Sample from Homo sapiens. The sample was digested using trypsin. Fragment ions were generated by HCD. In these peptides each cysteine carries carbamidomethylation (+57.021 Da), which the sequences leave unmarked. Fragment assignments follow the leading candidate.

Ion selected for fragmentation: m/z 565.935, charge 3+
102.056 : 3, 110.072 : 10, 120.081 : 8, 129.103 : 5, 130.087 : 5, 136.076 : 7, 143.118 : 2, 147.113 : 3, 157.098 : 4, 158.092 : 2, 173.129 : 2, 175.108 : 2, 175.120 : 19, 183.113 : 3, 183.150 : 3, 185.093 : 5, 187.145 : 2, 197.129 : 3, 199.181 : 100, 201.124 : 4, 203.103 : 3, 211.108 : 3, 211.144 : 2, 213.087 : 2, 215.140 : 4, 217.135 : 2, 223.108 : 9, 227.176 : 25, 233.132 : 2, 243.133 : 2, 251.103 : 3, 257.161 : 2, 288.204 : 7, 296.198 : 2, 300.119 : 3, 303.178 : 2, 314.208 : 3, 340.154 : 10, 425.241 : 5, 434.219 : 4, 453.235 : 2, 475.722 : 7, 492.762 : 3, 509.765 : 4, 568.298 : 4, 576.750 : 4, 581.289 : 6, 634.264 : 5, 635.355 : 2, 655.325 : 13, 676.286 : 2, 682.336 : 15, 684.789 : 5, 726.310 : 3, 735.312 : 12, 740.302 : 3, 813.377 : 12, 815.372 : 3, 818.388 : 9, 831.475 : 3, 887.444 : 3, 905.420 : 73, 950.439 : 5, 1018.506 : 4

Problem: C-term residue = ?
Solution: It is arginine (R).

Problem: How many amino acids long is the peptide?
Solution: 14 residues long.

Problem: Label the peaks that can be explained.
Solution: 110.072 -> Imm-H | 120.081 -> Imm-F | 158.092 -> y1-NH3 | 175.108 -> int TT-CO | 175.120 -> y1 | 185.093 -> int TT-H2O | 187.145 -> int LT-CO | 197.129 -> int LT-H2O | 199.181 -> a2 | 203.103 -> int TT | 215.140 -> int LT | 227.176 -> b2 | 303.178 -> y2 | 434.219 -> y3 | 475.722 -> y7²⁺ | 576.750 -> y9²⁺ | 581.289 -> y4 | 634.264 -> y10²⁺ | 682.336 -> y5 | 684.789 -> y11²⁺ | 726.310 -> y12-H2O²⁺ | 735.312 -> y12²⁺ | 813.377 -> y6 | 950.439 -> y7

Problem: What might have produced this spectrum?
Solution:
#1 LLTTN(deam)SDHMTFMQR: 0.99
Probably mixed in: LISYSYMVR [z=2] - 314.208 -> b3 | 655.325 -> y5 | 818.388 -> y6 | 905.420 -> y7 | 1018.506 -> y8